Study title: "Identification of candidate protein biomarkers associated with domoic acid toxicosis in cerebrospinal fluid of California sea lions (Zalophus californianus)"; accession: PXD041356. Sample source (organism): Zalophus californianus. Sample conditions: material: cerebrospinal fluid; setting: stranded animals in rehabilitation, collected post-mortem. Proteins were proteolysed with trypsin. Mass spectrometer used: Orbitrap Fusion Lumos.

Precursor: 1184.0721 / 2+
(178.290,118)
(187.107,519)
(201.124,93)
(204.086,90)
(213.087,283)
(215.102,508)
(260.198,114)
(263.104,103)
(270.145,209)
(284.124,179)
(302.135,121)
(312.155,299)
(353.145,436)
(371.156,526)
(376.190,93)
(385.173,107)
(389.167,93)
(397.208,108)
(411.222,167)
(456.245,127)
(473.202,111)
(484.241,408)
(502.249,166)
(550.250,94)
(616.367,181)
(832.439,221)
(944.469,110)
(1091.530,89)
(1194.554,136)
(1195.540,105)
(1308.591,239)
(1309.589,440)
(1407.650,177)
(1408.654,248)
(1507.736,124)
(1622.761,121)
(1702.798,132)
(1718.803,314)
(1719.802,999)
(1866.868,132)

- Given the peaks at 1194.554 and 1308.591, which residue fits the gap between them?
  The separation is 114.037, consistent with asparagine (N) at residue mass 114.043.

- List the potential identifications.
  1. DVSSLFPDVVNCMQTDNLELK, probability 0.99

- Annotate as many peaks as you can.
  371.156 b4-H2O | 187.107 a2 | 215.102 b2 | 484.241 b5-H2O | 1718.803 y15 | 312.155 int PDV | 213.087 int PD | 1308.591 y11 | 832.439 y7 | 616.367 y5 | 284.124 b3-H2O | 411.222 int PDVV | 502.249 b5 | 1194.554 y10 | 302.135 b3 | 260.198 y2 | 389.167 b4 | 201.124 int SL | 1091.530 y9

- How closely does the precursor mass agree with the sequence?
  The calculated m/z comes out at 1184.0640, for an error of +6.9 ppm.

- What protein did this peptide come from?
  AP-2 complex subunit beta isoform X1 (AP2B1, A0A6J2FL29), residues 46 to 66.

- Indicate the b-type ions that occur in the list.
  b2, b3, b4 and b5.

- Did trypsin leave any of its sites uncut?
  There are none.